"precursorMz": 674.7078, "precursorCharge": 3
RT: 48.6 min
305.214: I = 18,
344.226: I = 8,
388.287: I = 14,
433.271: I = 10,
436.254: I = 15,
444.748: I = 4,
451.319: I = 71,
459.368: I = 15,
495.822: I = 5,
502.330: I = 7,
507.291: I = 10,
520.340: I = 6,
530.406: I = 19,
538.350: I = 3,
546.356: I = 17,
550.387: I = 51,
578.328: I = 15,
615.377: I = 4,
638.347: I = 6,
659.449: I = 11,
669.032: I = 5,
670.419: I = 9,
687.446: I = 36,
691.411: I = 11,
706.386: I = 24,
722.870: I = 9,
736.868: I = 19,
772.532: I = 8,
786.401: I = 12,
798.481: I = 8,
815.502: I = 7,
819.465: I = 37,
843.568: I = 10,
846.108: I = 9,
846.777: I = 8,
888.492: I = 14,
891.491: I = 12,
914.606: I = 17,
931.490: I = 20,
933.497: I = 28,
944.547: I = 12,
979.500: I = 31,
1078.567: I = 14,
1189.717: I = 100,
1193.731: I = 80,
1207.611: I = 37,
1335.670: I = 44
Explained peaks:
y1 451.319
y2 550.387
y3 687.446
y3 2+ 344.226
y4 815.502
y5 944.547
b1 433.271
b2 546.356
b3 706.386
b4 819.465
b5 979.500
b6 1078.567
b7 1207.611
b8 1335.670
b9 2+ 736.868
b10 2+ 786.401
y3-NH3 670.419
y4-NH3 798.481
precursor-NH3 3+ 669.032
whole tag 305.214
First choice: (tmtpro)-QLC(cam)LC(cam)VEQHVK(tmtpro)
Probability: 99%
Precursor error: -1.6 ppm
Explained intensity: 50%
Bond coverage: 10 of 10
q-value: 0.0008
Organism: Homo sapiens

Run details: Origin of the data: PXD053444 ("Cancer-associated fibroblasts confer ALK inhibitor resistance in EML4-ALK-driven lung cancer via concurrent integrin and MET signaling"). Organism: Homo sapiens. Recorded for this sample: run type: fraction series; extract: whole proteome (no phospho-enrichment); tmt channels: vehicle (DMSO) or ALK inhibitor (AL1), monoculture or coculture with fibroblasts, 4 replicates each; fraction: 18. Protease used: trypsin. The mass spectrometer was Q Exactive.